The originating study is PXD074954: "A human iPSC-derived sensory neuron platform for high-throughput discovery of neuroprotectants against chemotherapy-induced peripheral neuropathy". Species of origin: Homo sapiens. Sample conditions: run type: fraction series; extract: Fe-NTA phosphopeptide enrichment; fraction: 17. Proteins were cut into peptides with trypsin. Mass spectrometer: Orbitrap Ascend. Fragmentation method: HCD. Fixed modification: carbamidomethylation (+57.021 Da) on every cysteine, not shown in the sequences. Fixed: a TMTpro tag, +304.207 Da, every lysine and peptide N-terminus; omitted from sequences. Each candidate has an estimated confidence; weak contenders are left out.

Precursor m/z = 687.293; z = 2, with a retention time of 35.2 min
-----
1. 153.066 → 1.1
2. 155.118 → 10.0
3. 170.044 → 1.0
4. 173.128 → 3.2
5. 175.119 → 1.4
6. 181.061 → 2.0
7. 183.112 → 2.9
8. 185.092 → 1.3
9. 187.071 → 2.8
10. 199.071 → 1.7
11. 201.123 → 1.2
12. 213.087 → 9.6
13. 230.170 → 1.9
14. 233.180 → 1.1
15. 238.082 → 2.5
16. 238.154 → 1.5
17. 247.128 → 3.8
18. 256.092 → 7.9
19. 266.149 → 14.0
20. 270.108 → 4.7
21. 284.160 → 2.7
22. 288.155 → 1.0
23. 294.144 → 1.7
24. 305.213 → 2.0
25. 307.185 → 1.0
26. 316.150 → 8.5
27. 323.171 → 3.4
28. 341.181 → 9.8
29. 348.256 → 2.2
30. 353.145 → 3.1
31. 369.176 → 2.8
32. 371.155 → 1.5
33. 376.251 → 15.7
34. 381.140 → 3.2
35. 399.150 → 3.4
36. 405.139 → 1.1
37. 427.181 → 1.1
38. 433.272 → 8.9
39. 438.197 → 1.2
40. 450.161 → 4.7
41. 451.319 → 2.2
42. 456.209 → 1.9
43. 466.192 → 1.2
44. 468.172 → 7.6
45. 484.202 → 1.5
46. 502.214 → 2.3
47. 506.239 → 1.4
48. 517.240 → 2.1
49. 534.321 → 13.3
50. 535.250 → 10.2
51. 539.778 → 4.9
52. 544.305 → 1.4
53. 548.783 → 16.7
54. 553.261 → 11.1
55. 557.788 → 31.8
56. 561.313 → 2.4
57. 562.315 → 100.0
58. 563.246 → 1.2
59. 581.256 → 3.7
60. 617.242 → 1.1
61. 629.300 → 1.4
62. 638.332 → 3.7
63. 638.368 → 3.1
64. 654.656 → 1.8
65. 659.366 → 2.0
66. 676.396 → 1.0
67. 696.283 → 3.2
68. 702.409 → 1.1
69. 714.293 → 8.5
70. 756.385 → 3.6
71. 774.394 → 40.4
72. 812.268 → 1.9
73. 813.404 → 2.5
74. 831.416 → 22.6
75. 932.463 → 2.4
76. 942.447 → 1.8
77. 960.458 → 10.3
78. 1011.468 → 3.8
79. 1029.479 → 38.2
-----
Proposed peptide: AGEPDGES[+79.9663]LD
Probability: 99%
Other candidates: -
Mods: phosphorylation on S8
Chemical formula: C47[13C]7H86N11[15N]2O26P
Theoretical neutral mass: 1372.5720 Da
Share of listed intensity explained: 60%
Backbone bonds with an ion: 8 of 9
Source protein: Cdc42 effector protein 4 (CDC42EP4, Q9H3Q1)
Residues: 57-66
Taxon: Homo sapiens
Peptide ends: one end was not made by the enzyme
Residues the ladder does not order: L9-D10
Fragment annotation: [(247.128, "y2"), (812.268, "y7"), (376.251, "b1"), (433.272, "b2"), (562.315, "b3"), (659.366, "b4"), (774.394, "b5"), (831.416, "b6"), (960.458, "b7"), (316.150, "y3-H3PO4"), (502.214, "y5-H3PO4"), (617.242, "y6-H3PO4"), (714.293, "y7-H3PO4"), (544.305, "b3-H2O"), (756.385, "b5-H2O"), (813.404, "b6-H2O"), (942.447, "b7-H2O"), (1029.479, "b8-H3PO4"), (348.256, "a1"), (534.321, "a3"), (932.463, "a7"), (185.092, "int PD-CO"), (187.071, "int GE"), (213.087, "int PD"), (270.108, "int PDG"), (399.150, "int GEPD"), (305.213, "cleaved tag")]